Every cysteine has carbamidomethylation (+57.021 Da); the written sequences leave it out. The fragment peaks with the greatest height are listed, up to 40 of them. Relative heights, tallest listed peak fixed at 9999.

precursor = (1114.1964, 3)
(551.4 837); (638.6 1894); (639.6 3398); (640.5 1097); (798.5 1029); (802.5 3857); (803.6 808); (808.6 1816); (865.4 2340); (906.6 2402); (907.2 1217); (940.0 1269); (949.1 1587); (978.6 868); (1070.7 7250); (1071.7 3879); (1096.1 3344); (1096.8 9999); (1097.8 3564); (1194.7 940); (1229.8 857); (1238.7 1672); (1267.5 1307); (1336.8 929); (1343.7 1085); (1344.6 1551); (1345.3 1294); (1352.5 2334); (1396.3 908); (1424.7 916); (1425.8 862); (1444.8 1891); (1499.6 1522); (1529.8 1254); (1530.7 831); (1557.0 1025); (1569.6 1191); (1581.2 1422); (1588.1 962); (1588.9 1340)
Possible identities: {"EVDPLVYNMSHEDPGNVSYSEIGGLSEQIR[Label:13C(6)]": "90%"}
Mods: a heavy SILAC label on R30
Molecular formula: C137[13C]6H220N38O52S
Monoisotopic mass: 3339.5661 Da
Mass error: +0.4 ppm
Share of listed intensity explained: 37%
Cleavages seen: 12 of 29
Organism: Mus musculus
Precursor neutral mass: 3339.567 Da
Assignments: 551.4 (y4); 798.5 (b7-H2O); 808.6 (y7); 865.4 (y8); 906.6 (y17 2+); 940.0 (b17-H2O 2+); 949.1 (b17 2+); 978.6 (y9); 1194.7 (y11); 1229.8 (b22-H2O 2+); 1238.7 (b22 2+); 1267.5 (b23 2+); 1344.6 (y24 2+); 1352.5 (b25 2+); 1444.8 (y13); 1499.6 (y27 2+); 1529.8 (b13); 1530.7 (b13 13C); 1557.0 (y28 2+); 1581.2 (b29 2+)

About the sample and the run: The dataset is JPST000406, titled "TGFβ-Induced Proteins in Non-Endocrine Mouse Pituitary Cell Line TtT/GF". The sample was taken from Mus musculus. Sample conditions: strain: TtT/GF; material: cultured cells; silac mix: vehicle (light) and TGFβ (heavy); fraction: fraction 1. Enzyme used for proteolysis: trypsin. The peptides were measured on LTQ Orbitrap. Fragment masses are of low resolution, good to about 0.5 m/z.